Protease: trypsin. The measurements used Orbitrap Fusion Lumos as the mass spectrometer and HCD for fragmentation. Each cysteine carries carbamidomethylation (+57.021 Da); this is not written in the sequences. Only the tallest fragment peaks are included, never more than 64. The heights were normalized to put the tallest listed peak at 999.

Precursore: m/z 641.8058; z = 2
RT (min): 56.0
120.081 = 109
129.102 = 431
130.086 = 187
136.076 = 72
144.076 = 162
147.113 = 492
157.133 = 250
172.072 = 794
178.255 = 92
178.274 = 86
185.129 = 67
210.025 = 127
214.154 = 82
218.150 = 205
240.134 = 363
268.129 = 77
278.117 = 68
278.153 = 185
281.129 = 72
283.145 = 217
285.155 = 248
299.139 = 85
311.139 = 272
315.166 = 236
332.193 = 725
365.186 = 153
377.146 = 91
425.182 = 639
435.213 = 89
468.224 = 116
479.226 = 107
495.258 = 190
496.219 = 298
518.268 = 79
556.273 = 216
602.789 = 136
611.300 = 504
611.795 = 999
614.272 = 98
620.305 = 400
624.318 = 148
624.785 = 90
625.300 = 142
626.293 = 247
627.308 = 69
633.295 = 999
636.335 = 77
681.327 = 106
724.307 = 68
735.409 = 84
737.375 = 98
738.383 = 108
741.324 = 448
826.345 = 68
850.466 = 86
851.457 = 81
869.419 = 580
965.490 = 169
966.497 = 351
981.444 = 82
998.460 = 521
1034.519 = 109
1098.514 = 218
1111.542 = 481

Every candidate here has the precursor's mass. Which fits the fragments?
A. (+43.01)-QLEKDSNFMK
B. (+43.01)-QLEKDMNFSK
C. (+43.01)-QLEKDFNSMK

Choice C ((+43.01)-QLEKDFNSMK). Ion types: b and y; matched: 11 for A, 11 for B and 13 for C.

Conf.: strong
Fragment matches:
p-NH3^2: 633.295
b(1): 172.072
y(7): 869.419
y(8): 998.460
y(1): 147.113
y(9): 1111.542
y(6): 741.324
y(1)-H2O: 129.102
b(2): 285.155
y(5): 626.293
y(9)^2: 556.273
y(1)-NH3: 130.086
y(2): 278.153
a(1): 144.076
y(3): 365.186
Imm-F: 120.081
y(4): 479.226
int. DFN: 377.146
y(7)^2: 435.213
b(2)-NH3: 268.129